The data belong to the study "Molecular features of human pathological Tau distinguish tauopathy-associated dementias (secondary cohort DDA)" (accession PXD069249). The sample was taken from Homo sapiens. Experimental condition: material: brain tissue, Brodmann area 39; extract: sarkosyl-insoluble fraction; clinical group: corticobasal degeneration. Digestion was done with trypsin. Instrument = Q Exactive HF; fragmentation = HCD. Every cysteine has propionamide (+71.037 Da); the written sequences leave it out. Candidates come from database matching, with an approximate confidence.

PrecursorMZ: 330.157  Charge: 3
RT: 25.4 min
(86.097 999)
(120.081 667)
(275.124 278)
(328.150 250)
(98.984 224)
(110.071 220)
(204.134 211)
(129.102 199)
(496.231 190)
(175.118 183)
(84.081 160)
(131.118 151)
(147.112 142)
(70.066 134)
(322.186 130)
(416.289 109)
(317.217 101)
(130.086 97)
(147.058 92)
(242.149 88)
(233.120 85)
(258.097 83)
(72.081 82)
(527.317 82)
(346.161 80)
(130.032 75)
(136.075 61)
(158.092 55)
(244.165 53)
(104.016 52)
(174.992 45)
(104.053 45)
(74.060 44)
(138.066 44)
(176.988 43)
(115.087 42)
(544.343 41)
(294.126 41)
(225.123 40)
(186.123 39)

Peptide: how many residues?
The peptide is 7 residues long.

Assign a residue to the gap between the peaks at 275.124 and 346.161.
Here the gap is 71.037, a match for alanine (A) with its residue mass of 71.037.

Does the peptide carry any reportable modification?
No modification to report.

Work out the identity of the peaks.
y1 +R	175.12
y2 +F	322.19
y3 +C	496.23
b2 +HH	275.12
b2^2+	138.07
b3 +A	346.16
y1-17	158.09
b3-18	328.15
Imm-H	110.07
Imm-F	120.08

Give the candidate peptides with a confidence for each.
HHAFCFR (prob. 99%)